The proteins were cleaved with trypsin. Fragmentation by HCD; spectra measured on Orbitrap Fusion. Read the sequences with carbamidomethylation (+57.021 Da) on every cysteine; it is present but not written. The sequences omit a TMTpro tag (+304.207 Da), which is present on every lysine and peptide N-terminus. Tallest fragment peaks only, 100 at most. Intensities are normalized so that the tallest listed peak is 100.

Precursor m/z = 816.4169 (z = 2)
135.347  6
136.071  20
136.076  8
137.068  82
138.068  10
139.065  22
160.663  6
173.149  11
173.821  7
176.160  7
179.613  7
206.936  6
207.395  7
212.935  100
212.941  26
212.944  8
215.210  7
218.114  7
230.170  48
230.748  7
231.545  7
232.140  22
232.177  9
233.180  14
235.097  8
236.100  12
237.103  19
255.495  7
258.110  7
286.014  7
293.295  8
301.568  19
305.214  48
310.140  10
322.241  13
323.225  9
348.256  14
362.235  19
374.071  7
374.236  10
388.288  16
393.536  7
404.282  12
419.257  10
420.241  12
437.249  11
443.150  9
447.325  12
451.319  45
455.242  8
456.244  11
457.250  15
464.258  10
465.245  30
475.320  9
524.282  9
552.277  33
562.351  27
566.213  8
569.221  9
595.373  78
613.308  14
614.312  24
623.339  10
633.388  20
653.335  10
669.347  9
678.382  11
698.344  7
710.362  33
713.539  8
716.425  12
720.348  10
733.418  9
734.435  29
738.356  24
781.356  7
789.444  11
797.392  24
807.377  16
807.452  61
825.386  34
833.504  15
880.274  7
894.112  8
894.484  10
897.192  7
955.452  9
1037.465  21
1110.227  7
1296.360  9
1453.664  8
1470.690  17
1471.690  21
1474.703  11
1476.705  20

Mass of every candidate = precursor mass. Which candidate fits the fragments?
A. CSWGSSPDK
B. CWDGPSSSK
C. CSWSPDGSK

C, sequence CSWSPDGSK.

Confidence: high
Identified fragments: 451.319 -> y1 +K | 595.373 -> y3 +GS | 807.452 -> y5 +PD | 894.484 -> y6 +S | 465.245 -> b1 +C | 552.277 -> b2 +S | 738.356 -> b3 +W | 825.386 -> b4 +S | 1037.465 -> b6 +PD | 789.444 -> y5-H2O | 720.348 -> b3-H2O | 807.377 -> b4-H2O | 437.249 -> a1 | 524.282 -> a2 | 710.362 -> a3 | 797.392 -> a4 | 305.214 -> tag ion